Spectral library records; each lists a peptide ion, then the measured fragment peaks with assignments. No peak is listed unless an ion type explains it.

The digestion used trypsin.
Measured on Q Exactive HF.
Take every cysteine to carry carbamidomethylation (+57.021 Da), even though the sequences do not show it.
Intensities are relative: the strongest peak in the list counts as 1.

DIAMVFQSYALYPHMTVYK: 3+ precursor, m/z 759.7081
pico 175.091 intens. 0.09 int(AM-CO); pico 198.087 intens. 0.02 int(QS-H2O); pico 201.123 intens. 1.00 a2
pico 203.085 intens. 0.13 int(AM); pico 203.121 intens. 0.06 int(MV-CO); pico 216.098 intens. 0.05 int(QS)
pico 219.149 intens. 0.07 int(VF-CO); pico 223.108 intens. 0.02 int(SY-CO); pico 229.118 intens. 0.56 b2
pico 231.116 intens. 0.05 int(MV); pico 235.117 intens. 0.05 int(PH); pico 247.143 intens. 0.04 int(VF)
pico 251.102 intens. 0.02 int(SY); pico 276.133 intens. 0.16 int(FQ); pico 300.155 intens. 0.64 b3
pico 302.151 intens. 0.10 int(AMV); pico 310.174 intens. 0.07 y2; pico 322.140 intens. 0.09 int(SYA)
pico 345.155 intens. 0.06 int(FQS-H2O); pico 363.166 intens. 0.05 int(FQS); pico 431.194 intens. 0.13 b4
pico 435.226 intens. 0.02 int(SYAL); pico 510.292 intens. 0.06 y4; pico 530.262 intens. 0.04 b5
pico 566.272 intens. 0.06 int(PHMTV); pico 641.327 intens. 0.05 y5; pico 729.334 intens. 0.07 int(PHMTVY)
pico 792.386 intens. 0.04 y13-NH3++; pico 875.443 intens. 0.52 y7; pico 1020.488 intens. 0.45 y8-H2O
pico 1038.505 intens. 0.24 y8; pico 1151.590 intens. 0.14 y9; pico 1222.627 intens. 0.18 y10
pico 1385.688 intens. 0.09 y11; pico 1472.724 intens. 0.19 y12
Probability correct: 0.99

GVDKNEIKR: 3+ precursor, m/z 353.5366
pico 84.045 intens. 0.02 Imm-E-H2O; pico 84.081 intens. 0.14 Imm-K-NH3; pico 86.097 intens. 0.13 Imm-L/I
pico 88.040 intens. 0.02 Imm-D; pico 102.055 intens. 0.02 Imm-E; pico 129.102 intens. 1.00 a2
pico 157.097 intens. 0.07 b2; pico 175.119 intens. 0.14 y1; pico 208.653 intens. 0.06 y3++
pico 244.129 intens. 0.04 a3; pico 286.189 intens. 0.01 y2-NH3; pico 303.213 intens. 0.09 y2
pico 334.530 intens. 0.03 y8+++; pico 358.172 intens. 0.02 int(DKN); pico 385.730 intens. 0.04 y6-NH3++
pico 394.243 intens. 0.12 y6++; pico 416.298 intens. 0.05 y3; pico 443.244 intens. 0.08 y7-NH3++
pico 451.756 intens. 0.24 y7++; pico 545.340 intens. 0.07 y4; pico 642.352 intens. 0.04 y5-NH3
pico 659.383 intens. 0.20 y5
Probability correct: 0.99

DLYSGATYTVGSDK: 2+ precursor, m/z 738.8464
pico 129.066 intens. 0.04 int(GA); pico 129.102 intens. 0.56 y1-H2O; pico 130.086 intens. 0.21 y1-NH3
pico 136.076 intens. 1.00 Imm-Y; pico 147.112 intens. 0.45 y1; pico 201.123 intens. 0.51 a2
pico 223.108 intens. 0.05 int(YS-CO); pico 229.118 intens. 0.29 b2; pico 251.103 intens. 0.05 int(YS)
pico 374.171 intens. 0.03 b3-H2O; pico 392.181 intens. 0.04 b3; pico 406.194 intens. 0.20 y4
pico 505.260 intens. 0.12 y5; pico 606.307 intens. 0.18 y6; pico 769.372 intens. 0.10 y7
pico 870.411 intens. 0.16 y8; pico 941.457 intens. 0.05 y9; pico 998.478 intens. 0.26 y10
pico 1085.514 intens. 0.27 y11; pico 1248.577 intens. 0.05 y12
Probability correct: 0.99